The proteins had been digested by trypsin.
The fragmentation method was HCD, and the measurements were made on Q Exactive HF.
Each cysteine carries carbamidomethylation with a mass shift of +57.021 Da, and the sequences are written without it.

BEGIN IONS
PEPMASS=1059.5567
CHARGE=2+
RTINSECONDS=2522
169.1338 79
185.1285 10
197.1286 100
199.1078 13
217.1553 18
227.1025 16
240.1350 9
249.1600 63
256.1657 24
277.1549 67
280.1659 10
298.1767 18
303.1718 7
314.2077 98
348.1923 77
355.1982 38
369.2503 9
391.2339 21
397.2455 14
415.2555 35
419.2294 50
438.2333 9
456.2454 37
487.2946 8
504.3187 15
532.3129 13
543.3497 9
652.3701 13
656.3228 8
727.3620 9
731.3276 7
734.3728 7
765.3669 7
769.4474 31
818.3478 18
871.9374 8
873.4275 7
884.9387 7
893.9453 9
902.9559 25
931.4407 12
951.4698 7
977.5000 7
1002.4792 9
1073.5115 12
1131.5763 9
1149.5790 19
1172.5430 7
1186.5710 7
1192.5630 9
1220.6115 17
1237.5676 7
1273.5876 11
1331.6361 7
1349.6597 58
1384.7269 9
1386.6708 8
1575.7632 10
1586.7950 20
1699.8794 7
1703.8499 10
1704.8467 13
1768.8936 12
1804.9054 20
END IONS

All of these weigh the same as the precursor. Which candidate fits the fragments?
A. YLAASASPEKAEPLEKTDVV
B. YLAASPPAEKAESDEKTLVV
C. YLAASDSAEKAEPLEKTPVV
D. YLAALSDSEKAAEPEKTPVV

D

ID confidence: confident
Peak identities:
197.1286 internal PV
314.2077 y3
169.1338 internal PV-CO
348.1923 b3
277.1549 b2
249.1600 a2
1349.6597 b13
419.2294 b4
355.1982 internal PEK
456.2454 internal PEKT
415.2555 y4
769.4474 y7
902.9559 b17++
256.1657 internal LAA
391.2339 a4
1586.7950 y15
1804.9054 b17
1149.5790 b11
217.1553 y2
298.1767 internal TPV
1220.6115 b12
227.1025 internal EP
504.3187 a5
397.2455 y4-H2O
1704.8467 b16 isotope
199.1078 internal TP
652.3701 internal PEKTPV
532.3129 b5
1703.8499 b16
1575.7632 b15
185.1285 internal LA
280.1659 internal TPV-H2O
893.9453 b17-H2O++
543.3497 y5
1131.5763 b11-H2O
369.2503 internal LAAL
1384.7269 y13
1699.8794 y16
734.3728 b7
951.4698 b18++
1331.6361 b13-H2O